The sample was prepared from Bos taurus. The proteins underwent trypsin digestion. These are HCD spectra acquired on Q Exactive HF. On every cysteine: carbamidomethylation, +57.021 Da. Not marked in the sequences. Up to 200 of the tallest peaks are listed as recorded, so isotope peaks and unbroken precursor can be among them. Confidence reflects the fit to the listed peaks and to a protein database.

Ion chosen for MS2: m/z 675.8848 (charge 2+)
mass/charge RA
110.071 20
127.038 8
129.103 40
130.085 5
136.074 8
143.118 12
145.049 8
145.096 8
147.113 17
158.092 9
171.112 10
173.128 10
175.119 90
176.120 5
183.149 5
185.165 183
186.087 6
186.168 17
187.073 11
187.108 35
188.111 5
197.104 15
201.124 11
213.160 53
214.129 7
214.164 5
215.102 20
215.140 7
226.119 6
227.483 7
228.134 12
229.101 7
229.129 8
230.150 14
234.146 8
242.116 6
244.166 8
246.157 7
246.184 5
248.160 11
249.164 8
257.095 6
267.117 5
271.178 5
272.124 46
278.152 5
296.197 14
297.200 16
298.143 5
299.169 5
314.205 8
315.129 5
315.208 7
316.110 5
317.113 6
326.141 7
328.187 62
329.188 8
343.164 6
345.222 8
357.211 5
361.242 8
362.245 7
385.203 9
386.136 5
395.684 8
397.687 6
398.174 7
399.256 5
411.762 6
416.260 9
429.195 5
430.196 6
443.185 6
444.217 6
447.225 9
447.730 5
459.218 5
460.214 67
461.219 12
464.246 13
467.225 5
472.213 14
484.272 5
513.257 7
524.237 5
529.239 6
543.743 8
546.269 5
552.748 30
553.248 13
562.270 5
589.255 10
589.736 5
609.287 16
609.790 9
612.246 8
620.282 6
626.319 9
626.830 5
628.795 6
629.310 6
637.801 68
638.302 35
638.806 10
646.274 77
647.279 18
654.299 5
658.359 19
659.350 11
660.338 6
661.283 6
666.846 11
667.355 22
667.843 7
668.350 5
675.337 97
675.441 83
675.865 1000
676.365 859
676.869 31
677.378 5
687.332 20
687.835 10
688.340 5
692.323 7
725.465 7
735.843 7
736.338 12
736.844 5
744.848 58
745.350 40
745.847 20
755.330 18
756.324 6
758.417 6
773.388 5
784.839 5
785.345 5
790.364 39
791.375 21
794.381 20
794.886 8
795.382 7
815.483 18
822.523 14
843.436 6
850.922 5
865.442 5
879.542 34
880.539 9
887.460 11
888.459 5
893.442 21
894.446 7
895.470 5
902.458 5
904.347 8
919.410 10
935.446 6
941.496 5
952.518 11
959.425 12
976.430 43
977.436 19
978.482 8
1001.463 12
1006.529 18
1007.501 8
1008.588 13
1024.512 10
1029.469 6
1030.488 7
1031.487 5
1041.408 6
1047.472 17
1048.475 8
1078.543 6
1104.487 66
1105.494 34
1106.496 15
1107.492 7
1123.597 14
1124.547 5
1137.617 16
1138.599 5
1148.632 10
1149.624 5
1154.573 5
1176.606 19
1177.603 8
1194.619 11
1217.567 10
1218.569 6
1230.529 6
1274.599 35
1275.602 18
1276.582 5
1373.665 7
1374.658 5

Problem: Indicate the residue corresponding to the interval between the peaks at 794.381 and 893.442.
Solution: The observed gap, 99.061, agrees with the residue mass of valine (V), 99.068.

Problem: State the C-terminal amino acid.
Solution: Arginine, i.e. R.

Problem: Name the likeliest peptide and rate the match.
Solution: GREEGPPAVIVAR, fairly high

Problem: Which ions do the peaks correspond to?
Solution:
m/z 158.092: y1-NH3
m/z 175.119: y1
m/z 176.120: y1 iso1
m/z 197.104: b2-NH3
m/z 214.129: b2
m/z 229.129: y2-NH3
m/z 246.157: y2
m/z 326.141: b3-NH3
m/z 345.222: y3
m/z 397.687: b8^2+
m/z 411.762: y8^2+
m/z 444.217: a4
m/z 447.225: b9^2+
m/z 447.730: b9^2+ iso1
m/z 472.213: b4
m/z 529.239: b5
m/z 667.355: p-NH3^2+
m/z 725.465: y7
m/z 794.381: b8
m/z 795.382: b8 iso1
m/z 822.523: y8
m/z 879.542: y9
m/z 880.539: y9 iso1
m/z 893.442: b9
m/z 894.446: b9 iso1
m/z 1006.529: b10
m/z 1008.588: y10
m/z 1137.617: y11

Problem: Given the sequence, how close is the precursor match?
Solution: Using the theoretical m/z of 675.8781, one obtains an error of +10.0 ppm.

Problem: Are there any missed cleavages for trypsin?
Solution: Yes, 1; the enzyme did not cut after R2.